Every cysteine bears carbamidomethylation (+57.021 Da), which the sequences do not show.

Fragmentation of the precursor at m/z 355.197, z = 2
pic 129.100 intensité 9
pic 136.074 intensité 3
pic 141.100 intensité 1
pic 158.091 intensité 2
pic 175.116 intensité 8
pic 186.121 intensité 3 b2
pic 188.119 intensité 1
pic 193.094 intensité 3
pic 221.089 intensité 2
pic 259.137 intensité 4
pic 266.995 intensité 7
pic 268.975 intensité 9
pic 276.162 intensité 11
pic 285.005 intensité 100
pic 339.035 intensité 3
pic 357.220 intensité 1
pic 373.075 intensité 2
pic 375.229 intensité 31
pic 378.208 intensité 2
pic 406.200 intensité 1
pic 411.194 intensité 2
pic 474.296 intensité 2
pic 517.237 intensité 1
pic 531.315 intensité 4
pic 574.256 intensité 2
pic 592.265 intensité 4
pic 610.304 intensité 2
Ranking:
1. GKGTSLF [60%]

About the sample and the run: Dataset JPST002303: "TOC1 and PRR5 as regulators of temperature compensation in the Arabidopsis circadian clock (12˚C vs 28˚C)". Sample: Arabidopsis thaliana. Digest: trypsin. Recorded with HCD fragmentation (instrument: Orbitrap Exploris 480).